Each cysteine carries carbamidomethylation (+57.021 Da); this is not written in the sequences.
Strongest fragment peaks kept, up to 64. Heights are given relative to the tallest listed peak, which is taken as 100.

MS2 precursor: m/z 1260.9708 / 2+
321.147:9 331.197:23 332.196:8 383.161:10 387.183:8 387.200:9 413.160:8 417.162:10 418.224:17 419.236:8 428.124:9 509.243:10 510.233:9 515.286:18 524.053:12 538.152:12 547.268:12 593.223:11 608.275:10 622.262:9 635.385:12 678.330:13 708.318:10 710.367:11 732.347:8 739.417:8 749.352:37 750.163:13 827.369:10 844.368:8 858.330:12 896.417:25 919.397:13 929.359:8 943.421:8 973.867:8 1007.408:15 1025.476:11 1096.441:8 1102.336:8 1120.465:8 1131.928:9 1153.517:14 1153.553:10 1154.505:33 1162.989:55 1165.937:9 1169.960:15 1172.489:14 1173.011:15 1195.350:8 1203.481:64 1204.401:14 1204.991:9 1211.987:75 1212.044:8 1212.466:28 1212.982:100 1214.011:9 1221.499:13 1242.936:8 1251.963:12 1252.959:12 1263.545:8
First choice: RTEGYAAFQEDS(+79.97)S(+79.97)GDEAESPSK (confidence 0.90)
Formula: C97H147N27O48P2 | Monoisotopic mass: 2519.9367 Da | Precursor mass error: -3.8 ppm | Share of listed intensity explained: 26% | Bond coverage: 9 of 21 | From protein: RalA-binding protein 1 (RALBP1, Q15311) | Location: 81-102 | Organism: Homo sapiens | Measured neutral mass: 2519.927 Da
Marked peaks: 331.197 is y3, 418.224 is y4, 547.268 is y5, 919.397 is y9, 387.200 is b3, 678.330 is b6, 749.352 is b7, 896.417 is b8, 1153.517 is b10, 844.368 is y8-H2O, 1211.987 is parent-H3PO4^2, 1251.963 is parent-H2O^2, 417.162 is internal-EAES

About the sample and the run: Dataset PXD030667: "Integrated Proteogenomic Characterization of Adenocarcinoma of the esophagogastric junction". Sample from Homo sapiens. Cleaved with trypsin. Instrument of acquisition: autoflex.